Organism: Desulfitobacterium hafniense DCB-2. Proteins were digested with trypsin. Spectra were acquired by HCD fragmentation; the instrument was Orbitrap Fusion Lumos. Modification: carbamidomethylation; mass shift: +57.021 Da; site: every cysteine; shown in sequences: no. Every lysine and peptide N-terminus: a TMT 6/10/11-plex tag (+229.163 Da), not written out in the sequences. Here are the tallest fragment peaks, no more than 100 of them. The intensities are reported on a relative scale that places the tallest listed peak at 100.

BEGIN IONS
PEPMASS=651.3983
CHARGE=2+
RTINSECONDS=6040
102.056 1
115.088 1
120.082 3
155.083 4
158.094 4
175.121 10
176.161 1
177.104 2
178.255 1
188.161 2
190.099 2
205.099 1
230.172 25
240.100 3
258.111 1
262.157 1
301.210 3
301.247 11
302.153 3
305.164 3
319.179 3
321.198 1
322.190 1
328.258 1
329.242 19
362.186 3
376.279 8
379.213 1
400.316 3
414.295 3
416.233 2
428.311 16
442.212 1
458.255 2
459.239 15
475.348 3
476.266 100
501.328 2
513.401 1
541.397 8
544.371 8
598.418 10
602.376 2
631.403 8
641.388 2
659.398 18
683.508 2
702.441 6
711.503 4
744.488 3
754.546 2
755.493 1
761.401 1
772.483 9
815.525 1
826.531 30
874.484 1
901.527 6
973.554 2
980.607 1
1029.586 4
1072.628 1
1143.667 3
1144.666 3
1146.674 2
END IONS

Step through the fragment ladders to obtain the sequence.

Precursor (2+) at m/z 651.3983: neutral mass 1300.782 Da.

From the C-terminus, the y series, with water plus one proton (19.018) as its origin:
y1 175.121: +156.103 = R
y2 322.190: +147.069 = F
y3 379.213: +57.023 = G
y4 476.266: +97.053 = P
y? 761.401: +285.135 = maybe E + R, or V + W; order not shown
y? 874.484: +113.083 = L/I
y? 973.554: +99.070 = V
Final y -> MH+: 328.24 = V with the terminal +229.16

The b ions, taken from the N-terminus, build up from a proton (1.007):
b1 329.242: +328.235 = V with the terminal +229.16
b2 428.311: +99.069 = V
b3 541.397: +113.086 = L/I
b4 598.418: +57.021 = G
b5 711.503: +113.085 = L/I
b6 826.531: +115.028 = D
b8 980.607: +154.076 = maybe G + P; order not shown
MH+ - H2O - last b ion: 303.17 = maybe F + R; order not shown

Calculated mass 1300.771 Da; matched peptide VVLGLDPGFR. The steps do not tell L from I, so the letters chosen there are not shown by the ladders.

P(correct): 99%
Annotation: imm F (120.082) | internal PG (155.083) | y1-NH3 (158.094) | y1 (175.121) | internal GF-CO (177.104) | internal GF (205.099) | cleaved tag (230.172) | a1 (301.247) | internal PGF (302.153) | y2-NH3 (305.164) | y2 (322.190) | b1 (329.242) | y3-NH3 (362.186) | y3 (379.213) | a2 (400.316) | b2 (428.311) | y4-H2O (458.255) | y4-NH3 (459.239) | y4 (476.266) | a3 (513.401) | b3 (541.397) | b4 (598.418) | a5 (683.508) | b5 (711.503) | y7 (761.401) | b6 (826.531) | y8 (874.484) | y9 (973.554) | b8 (980.607)